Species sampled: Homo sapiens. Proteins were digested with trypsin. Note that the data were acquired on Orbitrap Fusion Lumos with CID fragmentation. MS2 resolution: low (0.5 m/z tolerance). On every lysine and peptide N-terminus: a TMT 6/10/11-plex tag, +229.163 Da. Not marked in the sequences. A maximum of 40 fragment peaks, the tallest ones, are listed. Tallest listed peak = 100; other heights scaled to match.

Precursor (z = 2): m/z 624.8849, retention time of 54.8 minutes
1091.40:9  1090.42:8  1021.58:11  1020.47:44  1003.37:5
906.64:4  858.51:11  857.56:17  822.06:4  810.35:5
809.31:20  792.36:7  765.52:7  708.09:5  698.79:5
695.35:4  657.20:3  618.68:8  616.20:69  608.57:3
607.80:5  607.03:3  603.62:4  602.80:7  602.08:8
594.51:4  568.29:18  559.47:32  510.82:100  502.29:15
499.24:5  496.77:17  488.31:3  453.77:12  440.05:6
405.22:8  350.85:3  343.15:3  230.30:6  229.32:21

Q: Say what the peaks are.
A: 229.32 (y_2+) | 440.05 (y_4+) | 499.24 (b_2+) | 695.35 (b_4+) | 809.31 (b_5+) | 1020.47 (b_7+) | 510.82 (b_7++) | 559.47 (b_8++) | 792.36 (b_5-NH3+) | 1003.37 (b_7-NH3+) | 568.29 (a_3+) | 453.77 (y_8++ or b_6++) | 616.20 (precursor-H2O++) | 810.35 (b_5+ isotope) | 1021.58 (b_7+ isotope)

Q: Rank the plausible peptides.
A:
1) LRPVNPNPL - almost certain

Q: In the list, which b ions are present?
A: b2, b4, b5, b7 and b8.

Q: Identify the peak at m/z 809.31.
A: What appears at m/z 809.31 is b_5+, namely the first 5 residues (LRPVN), charge 1+.